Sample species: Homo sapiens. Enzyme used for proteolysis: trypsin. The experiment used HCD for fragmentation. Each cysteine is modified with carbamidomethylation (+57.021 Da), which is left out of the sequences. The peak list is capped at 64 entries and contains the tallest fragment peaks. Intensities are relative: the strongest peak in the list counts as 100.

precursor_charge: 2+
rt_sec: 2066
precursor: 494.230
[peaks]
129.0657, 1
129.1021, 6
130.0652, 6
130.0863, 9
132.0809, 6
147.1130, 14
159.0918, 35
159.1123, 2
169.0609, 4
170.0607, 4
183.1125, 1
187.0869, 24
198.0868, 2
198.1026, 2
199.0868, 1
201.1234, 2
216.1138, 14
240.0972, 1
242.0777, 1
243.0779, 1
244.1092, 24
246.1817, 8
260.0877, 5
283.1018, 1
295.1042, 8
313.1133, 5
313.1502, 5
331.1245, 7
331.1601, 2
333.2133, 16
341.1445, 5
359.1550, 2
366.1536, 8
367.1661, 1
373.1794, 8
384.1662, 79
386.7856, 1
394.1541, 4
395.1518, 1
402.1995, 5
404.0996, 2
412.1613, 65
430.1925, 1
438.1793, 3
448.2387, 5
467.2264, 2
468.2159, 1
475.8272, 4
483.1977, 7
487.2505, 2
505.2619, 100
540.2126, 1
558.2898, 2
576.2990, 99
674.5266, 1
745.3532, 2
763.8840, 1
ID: (-17.03)-QGGWAGDSVK (almost certain)
Formula: C43H62N12O15 | Calculated mass: 986.4458 Da | Matched intensity: 83% | Observed mass: 986.445 Da | Residues whose order the peaks leave open: Q1-G2, G3-W4
Fragment assignments: 147.11 -> y1, 246.18 -> y2, 333.21 -> y3, 448.24 -> y4, 505.26 -> y5, 576.30 -> y6, 169.06 -> b2, 412.16 -> b4, 483.20 -> b5, 129.10 -> y1-H2O, 130.09 -> y1-NH3, 487.25 -> y5-H2O, 558.29 -> y6-H2O, 745.35 -> y7-NH3, 373.18 -> y7-NH3 2+, 394.15 -> b4-H2O, 198.09 -> a3, 384.17 -> a4, 129.07 -> int AG, 216.11 -> int GW-CO, 242.08 -> int GDS-H2O, 244.11 -> int GW, 260.09 -> int GDS, 331.12 -> int AGDS, 359.16 -> int GDSV, 159.09 -> imm W